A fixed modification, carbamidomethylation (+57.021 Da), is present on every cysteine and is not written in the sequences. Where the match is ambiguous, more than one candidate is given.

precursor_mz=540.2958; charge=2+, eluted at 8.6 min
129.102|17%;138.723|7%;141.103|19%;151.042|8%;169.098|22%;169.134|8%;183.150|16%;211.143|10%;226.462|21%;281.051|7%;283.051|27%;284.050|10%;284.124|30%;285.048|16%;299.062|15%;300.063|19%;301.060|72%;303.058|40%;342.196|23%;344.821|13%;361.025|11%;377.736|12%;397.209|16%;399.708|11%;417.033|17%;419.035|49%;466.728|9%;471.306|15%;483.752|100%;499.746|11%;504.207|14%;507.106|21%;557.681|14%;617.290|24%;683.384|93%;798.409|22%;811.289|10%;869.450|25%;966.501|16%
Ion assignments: 471.306 = y4, 683.384 = y6, 342.196 = y6^2, 798.409 = y7, 399.708 = y7^2, 869.450 = y8, 966.501 = y9, 483.752 = y9^2, 211.143 = b2, 397.209 = b4, 183.150 = a2, 284.124 = internal-PAD
Proposed peptides: {"LPADPDAKPR": 0.99}
Theoretical neutral mass: 1078.5771 Da
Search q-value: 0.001
Measured neutral mass: 1078.577 Da
Residues whose order the peaks leave open: P5-D6, A7-R10

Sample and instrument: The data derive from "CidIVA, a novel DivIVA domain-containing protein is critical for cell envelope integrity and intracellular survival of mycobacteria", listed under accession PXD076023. Conditions of this sample: organism: Mycobacterium smegmatis; material: cell lysate immunoprecipitate; treatment: anti-FLAG pull-down; time: 12 h growth. The digesting enzyme was trypsin. Precursors were fragmented using HCD; instrument: orbitrap.